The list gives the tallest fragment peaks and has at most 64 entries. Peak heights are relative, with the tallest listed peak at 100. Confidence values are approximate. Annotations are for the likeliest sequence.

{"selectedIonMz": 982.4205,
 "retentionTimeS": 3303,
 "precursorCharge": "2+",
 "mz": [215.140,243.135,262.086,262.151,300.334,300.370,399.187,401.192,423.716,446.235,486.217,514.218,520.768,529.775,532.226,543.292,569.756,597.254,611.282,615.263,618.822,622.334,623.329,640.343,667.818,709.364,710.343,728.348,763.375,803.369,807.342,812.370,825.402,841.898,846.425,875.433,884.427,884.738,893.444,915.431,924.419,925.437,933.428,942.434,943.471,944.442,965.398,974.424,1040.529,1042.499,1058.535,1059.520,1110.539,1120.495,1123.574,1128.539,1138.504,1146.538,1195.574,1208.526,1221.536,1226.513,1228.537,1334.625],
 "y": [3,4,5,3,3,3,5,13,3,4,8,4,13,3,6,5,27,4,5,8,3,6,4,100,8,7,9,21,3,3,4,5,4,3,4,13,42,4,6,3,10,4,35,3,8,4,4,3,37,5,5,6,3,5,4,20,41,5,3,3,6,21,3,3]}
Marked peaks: a2+ (215.140), b2+ (243.135), y2+ (262.151), b4-H2O+ (399.187), y8-H3PO4++ (423.716), y4+ (446.235), b5-H2O+ (514.218), y10-H3PO4++ (520.768), b5+ (532.226), y5+ (543.292), y10++ (569.756), y11-H3PO4++ (611.282), y6-H2O+ (622.334), y6+ (640.343), y12-H3PO4++ (667.818), y7-H3PO4+ (709.364), b7-H3PO4+ (728.348), y7+ (807.342), y15-H3PO4++ (812.370), b8-H3PO4+ (825.402), y8-H3PO4+ (846.425), precursor-H3PO4++ (933.428), y9-H3PO4+ (943.471), y10-H3PO4+ (1040.529), b10-H3PO4+ (1059.520), y10-H2O+ (1120.495), y10+ (1138.504), y11-H3PO4+ (1221.536), b11-H3PO4+ (1226.513), y12-H3PO4+ (1334.625)
Suggested sequence: LESSDLT(ph)PPHS(ph)PPPSSR
Assignment confidence: very high
Mods: phosphorylation on T7 and phosphorylation on S11; Molecular formula: C77H124N22O34P2; Bond coverage: 8 of 16; Source protein: Pleckstrin homology domain-containing family G member 2 (PLEKHG2, Q9H7P9); Position in protein: 1251-1267; Residues the ladder does not order: L1-E2, S3-D5, L6-T7, P8-H10, P14-S15, S16-R17

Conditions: The specimen is from Homo sapiens. Peptides were produced with trypsin as the protease. The spectra come from Q Exactive HF-X, and fragmentation was by HCD.